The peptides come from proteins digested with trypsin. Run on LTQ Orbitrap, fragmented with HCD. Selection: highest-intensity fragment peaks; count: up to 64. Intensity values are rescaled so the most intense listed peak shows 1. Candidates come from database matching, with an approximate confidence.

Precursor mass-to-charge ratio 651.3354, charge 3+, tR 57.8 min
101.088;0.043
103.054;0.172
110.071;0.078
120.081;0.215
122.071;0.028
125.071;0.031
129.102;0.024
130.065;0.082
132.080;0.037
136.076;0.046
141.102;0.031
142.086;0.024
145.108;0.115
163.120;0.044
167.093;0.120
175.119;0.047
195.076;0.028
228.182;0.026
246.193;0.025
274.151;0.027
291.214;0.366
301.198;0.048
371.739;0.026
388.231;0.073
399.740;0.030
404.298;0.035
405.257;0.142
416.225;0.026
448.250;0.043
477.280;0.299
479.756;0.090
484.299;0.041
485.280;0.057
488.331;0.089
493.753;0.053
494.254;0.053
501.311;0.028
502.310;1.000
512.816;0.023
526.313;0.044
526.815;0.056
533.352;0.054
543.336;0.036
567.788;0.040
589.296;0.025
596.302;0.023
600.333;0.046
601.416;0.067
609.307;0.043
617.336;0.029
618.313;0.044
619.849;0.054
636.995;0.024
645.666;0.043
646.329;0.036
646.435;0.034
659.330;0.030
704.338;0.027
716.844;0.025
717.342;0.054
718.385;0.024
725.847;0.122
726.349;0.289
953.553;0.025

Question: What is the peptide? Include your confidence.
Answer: (itraq4)-ELRPWC(cam)FTTDPNK(itraq4)
Estimated confidence: secure, 99%

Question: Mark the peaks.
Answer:
291.214 → y(1)
405.257 → y(2)
502.310 → y(3)
617.336 → y(4)
718.385 → y(5)
274.151 → b(1)
543.336 → b(3)
493.753 → b(6)^2
725.847 → b(10)^2
388.231 → y(2)-NH3
484.299 → y(3)-H2O
485.280 → y(3)-NH3
526.313 → b(3)-NH3
659.330 → b(9)-H2O^2
716.844 → b(10)-H2O^2
645.666 → parent-NH3^3
120.081 → immonium F
145.108 → cleaved tag
494.254 → b(6)^2 isotope

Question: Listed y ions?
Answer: y1, y2, y3, y4 and y5.